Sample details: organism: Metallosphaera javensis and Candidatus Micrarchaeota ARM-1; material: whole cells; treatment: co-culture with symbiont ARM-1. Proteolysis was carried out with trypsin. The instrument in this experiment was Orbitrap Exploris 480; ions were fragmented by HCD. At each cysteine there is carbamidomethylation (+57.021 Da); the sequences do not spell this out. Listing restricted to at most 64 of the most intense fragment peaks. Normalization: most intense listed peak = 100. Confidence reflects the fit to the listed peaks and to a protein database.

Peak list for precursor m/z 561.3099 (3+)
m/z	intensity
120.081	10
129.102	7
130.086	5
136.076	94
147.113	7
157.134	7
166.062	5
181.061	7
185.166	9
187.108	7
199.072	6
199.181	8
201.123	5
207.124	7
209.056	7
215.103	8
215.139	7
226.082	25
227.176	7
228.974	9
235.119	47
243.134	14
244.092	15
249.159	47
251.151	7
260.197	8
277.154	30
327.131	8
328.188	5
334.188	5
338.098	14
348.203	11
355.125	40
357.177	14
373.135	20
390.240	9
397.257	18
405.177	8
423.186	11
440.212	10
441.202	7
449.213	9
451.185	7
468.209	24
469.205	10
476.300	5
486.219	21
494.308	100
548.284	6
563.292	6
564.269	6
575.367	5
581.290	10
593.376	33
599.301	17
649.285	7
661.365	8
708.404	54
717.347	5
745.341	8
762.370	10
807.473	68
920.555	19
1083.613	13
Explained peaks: y4 = 494.308, imm Y = 136.076, y7 = 807.473, y6 = 708.404, int. PH = 235.119, int. IY-28 = 249.159, b3-18 = 355.125, y5 = 593.376, int. IY = 277.154, b2-18 = 226.082, b4-18 = 468.209, b4 = 486.219, b3 = 373.135, y8 = 920.555, y3 = 397.257, b5 = 599.301, b2 = 244.092, int. NEL = 357.177, int. EL = 243.134, y9 = 1083.613, int. PHL = 348.203, b6 = 762.370, b5-18 = 581.290, int. DVPH = 449.213, int. LIY = 390.240, y2 = 260.197, int. LI-28 = 199.181, b6-17 = 745.341, int. VD = 215.103, y1 = 147.113, y1-18 = 129.102, int. HL = 251.151, int. VD-28 = 187.108, int. EL-28 = 215.139, int. PH-28 = 207.124, int. LI = 227.176, y1-17 = 130.086, y4-18 = 476.300, int. IVD = 328.188, int. VPH = 334.188
First choice: ENELIYIVDVPHLK
Match confidence: confident, 99%
Modified residues: none | Chemical formula: C78H124N18O23 | Precursor mass error: -0.5 ppm | Intensity explained: 82% | Cleavages seen: 12 of 13 | Order not fixed by the main ion series: E1-N2